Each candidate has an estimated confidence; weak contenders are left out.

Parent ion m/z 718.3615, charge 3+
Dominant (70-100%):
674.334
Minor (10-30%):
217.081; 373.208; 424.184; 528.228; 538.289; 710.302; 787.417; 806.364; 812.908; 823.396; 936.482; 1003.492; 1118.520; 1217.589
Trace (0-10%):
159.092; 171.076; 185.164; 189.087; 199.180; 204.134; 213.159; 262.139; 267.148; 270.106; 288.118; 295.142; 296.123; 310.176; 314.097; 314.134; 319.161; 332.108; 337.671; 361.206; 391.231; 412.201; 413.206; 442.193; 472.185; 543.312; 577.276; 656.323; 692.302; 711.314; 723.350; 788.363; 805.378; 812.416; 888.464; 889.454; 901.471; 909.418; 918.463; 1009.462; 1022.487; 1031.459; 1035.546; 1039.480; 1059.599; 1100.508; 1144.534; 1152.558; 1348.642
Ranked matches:
* GPDATGPNILVDDTLPSEVDK [0.99]
Modified residues: none; Molecular formula: C92H149N23O36; Cleavages seen: 13 of 20; From protein: 116 kDa U5 small nuclear ribonucleoprotein component (EFTUD2, Q15029); Position in protein: 736-756; Taxon: Homo sapiens; Neutral mass: 2152.063 Da; Order not shown by the fragments: G1-D3, A4-T5, G6-N8, S17-E18, D20-K21
Assigned peaks:
* 185.164 = LV-CO internal
* 189.087 = DT-CO internal
* 213.159 = LV internal
* 217.081 = DT internal
* 262.139 = y2
* 270.106 = b3
* 288.118 = DAT internal
* 296.123 = PSE-H2O internal
* 314.097 = DDT-H2O internal
* 314.134 = PSE internal
* 332.108 = DDT internal
* 337.671 = y6++
* 361.206 = y3
* 424.184 = b5-H2O
* 442.193 = b5
* 528.228 = PSEVD internal
* 577.276 = y5
* 656.323 = y6-H2O
* 674.334 = y6
* 692.302 = b8-H2O
* 710.302 = b8
* 787.417 = y7
* 805.378 = b9-H2O
* 806.364 = b9-NH3
* 823.396 = b9
* 888.464 = y8
* 918.463 = b10-H2O
* 936.482 = b10
* 1003.492 = y9
* 1035.546 = b11
* 1100.508 = y10-H2O
* 1118.520 = y10
* 1217.589 = y11
* 1348.642 = b14-H2O

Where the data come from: The sample was taken from Homo sapiens. Conditions of this sample: strain: K562; treatment: none (nuclear proteome); extract: nuclear extract, FASP digest; method: label-free, SAX fractionation; fraction: SAX pH 3. The fragments were produced by HCD.